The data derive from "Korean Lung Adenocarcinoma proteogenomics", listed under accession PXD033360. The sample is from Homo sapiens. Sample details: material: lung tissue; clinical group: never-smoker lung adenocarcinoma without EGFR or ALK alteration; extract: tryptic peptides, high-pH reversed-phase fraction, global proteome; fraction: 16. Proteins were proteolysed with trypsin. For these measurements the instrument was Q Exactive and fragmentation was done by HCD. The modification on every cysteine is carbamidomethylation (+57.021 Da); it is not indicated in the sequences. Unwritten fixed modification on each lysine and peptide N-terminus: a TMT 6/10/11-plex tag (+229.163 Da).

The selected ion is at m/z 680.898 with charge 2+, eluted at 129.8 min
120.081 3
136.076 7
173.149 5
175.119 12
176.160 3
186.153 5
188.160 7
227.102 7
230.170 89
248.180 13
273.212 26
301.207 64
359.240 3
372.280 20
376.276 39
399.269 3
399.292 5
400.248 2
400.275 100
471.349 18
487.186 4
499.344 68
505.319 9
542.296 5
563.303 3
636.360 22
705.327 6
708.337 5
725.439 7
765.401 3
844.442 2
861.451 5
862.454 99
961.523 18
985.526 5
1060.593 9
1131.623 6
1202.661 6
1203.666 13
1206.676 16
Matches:
  AVVPEMEK - very strong, 99%
Modified residues: only the fixed ones
Bond coverage: 7 of 7
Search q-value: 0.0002
Precursor neutral mass: 1359.781 Da
Residues the ladder does not order: none
Labelled peaks:
internal PE	227.102
whole tag	230.170
a1	273.212
b1	301.207
a2	372.280
y1	376.276
b2	400.275
a3	471.349
internal PEME	487.186
b3	499.344
y2	505.319
y3	636.360
b5	725.439
y4	765.401
y5-H2O	844.442
y5	862.454
y6	961.523
b7	985.526
y7	1060.593